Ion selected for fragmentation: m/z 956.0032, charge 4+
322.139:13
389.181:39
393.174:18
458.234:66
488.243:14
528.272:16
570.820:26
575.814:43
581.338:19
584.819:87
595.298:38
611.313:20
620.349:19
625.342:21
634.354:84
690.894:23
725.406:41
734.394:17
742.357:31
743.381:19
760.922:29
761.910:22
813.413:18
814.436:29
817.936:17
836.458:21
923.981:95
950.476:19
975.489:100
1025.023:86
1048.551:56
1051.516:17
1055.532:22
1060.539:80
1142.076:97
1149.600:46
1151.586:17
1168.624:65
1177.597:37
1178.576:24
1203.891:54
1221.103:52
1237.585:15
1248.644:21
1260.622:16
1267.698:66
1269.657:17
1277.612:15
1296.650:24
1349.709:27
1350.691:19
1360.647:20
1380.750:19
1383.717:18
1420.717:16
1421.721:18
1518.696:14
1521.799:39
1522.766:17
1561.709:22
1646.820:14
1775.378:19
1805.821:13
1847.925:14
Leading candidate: VGTETVRAPGSLVISAYAVCPDITATVTPDLKHPEGR - 0.99
Mods: none | Molecular formula: C167H274N46O54S | Theoretical neutral mass: 3819.9829 Da | Error: +0.2 ppm | Matched intensity: 69% | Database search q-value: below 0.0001 | Source protein: Phosphoribosylformylglycinamidine synthase (PFAS, O15067) | Organism: Homo sapiens | Measured neutral mass: 3819.984 Da | Order not shown by the fragments: V1-T5, V6-A8, P9-S11, P21-D22, T24-A25, T26-V27, P29-D30, L31-K32, P34-R37
Annotated peaks: 458.234 = y4+, 595.298 = y5+, 836.458 = y7+, 1048.551 = y9+, 1149.600 = y10+, 1349.709 = y12+, 1521.799 = y14+, 817.936 = y15++, 923.981 = y17++, 975.489 = y18++, 1025.023 = y19++, 1060.539 = y20++, 1142.076 = y21++, 1177.597 = y22++, 1221.103 = y23++, 1383.717 = y26++, 488.243 = b5+, 814.436 = b8+, 1055.532 = b11+, 528.272 = b11++, 1168.624 = b12+, 584.819 = b12++, 1267.698 = b13+, 634.354 = b13++, 690.894 = b14++, 725.406 = b7-H2O+, 1151.586 = b12-NH3+, 575.814 = b12-H2O++, 625.342 = b13-H2O++, 760.922 = b16-H2O++, 322.139 = internal SAY, 393.174 = internal SAYA

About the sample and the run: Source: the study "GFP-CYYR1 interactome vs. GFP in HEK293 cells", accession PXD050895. Organism: Homo sapiens. Recorded for this sample: strain: HEK293; material: cell lysate; extract: GFP-Trap affinity pull-down. enzyme=trypsin. Measured on Q Exactive HF-X (HCD).